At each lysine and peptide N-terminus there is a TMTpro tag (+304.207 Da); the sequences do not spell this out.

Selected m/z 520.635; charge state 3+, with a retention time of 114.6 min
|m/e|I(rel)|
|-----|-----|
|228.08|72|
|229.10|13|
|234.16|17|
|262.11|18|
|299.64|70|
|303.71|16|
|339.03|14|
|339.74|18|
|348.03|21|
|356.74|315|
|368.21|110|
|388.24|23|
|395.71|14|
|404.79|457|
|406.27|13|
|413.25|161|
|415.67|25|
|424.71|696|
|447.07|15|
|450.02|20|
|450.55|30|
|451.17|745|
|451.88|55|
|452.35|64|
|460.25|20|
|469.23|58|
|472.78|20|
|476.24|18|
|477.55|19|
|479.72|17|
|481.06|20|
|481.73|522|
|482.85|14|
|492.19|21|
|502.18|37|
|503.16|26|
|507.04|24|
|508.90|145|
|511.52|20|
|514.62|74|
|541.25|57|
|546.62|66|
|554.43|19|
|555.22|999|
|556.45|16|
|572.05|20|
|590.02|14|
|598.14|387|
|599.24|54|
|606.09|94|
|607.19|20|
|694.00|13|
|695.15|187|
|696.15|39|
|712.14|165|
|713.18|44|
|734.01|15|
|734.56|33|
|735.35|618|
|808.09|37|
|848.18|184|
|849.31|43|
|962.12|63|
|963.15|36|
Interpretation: SDVELNFK (99%)
PTMs: only the fixed ones; Chemical formula: C58[13C]14H116N12[15N]4O21; Bonds covered: 6 of 7; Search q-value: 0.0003; Source protein: DNA ligase (32.95, B6V2K8); Protein positions: 68-75; Species: Bacillus phage; Precursor neutral mass: 1558.883 Da; Residues the ladder does not order: S1-D2
Interpreted peaks:
- 451.17: y1
- 598.14: y2
- 299.64: y2^2
- 712.14: y3
- 356.74: y3^2
- 413.25: y4^2
- 507.04: b2
- 606.09: b3
- 735.35: b4
- 368.21: b4^2
- 848.18: b5
- 424.71: b5^2
- 962.12: b6
- 481.73: b6^2
- 555.22: b7^2
- 695.15: y3-17
- 415.67: b5-18^2
- 514.62: parent-18^3
- 599.24: y2+i
- 607.19: b3+i
- 696.15: y3-17+i
- 713.18: y3+i
- 849.31: b5+i
- 963.15: b6+i

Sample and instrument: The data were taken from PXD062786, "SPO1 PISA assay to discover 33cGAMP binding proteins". The biological material was derived from Bacillus phage SPO1. Experimental condition: material: phage-infected cell lysate; extract: soluble protein after heat treatment (PISA); multiplexed conditions: buffer control, 3′3′-cGAMP 200 µM, 3′3′-cGG 200 µM; heat gradient 48–58 °C. Proteins were subjected to digestion with trypsin. Run on Orbitrap Eclipse, fragmented with CID. The fragment scans are low resolution (about ±0.5 m/z).